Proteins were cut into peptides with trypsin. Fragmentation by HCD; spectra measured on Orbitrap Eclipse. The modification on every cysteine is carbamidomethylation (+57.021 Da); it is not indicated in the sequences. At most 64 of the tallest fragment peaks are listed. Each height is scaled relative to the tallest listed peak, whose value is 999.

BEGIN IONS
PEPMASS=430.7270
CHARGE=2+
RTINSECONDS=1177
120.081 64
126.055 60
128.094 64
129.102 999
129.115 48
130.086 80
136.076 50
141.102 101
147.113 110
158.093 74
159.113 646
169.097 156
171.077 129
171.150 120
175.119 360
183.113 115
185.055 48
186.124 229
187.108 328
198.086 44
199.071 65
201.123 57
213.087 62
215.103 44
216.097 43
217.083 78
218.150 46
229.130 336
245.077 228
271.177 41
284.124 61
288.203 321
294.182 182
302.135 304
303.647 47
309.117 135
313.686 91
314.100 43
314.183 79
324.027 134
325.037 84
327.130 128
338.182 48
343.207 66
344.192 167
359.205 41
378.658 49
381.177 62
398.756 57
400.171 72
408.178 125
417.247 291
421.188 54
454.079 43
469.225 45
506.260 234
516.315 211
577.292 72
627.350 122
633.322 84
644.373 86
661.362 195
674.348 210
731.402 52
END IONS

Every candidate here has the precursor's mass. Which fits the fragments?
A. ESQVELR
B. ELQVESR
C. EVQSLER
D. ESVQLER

A, peptide ESQVELR. Matching the b and y ions to the spectrum gives 7 for A, 2 for B, 3 for C and 5 for D.

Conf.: 99%
Identified fragments:
175.12  y_1
288.20  y_2
417.25  y_3
516.32  y_4
327.13  b_3-H2O
627.35  y_5-NH3
313.69  y_5-H2O 2+
644.37  y_5
217.08  b_2
158.09  y_1-NH3
199.07  b_2-H2O
731.40  y_6
129.12  imm R
271.18  y_2-NH3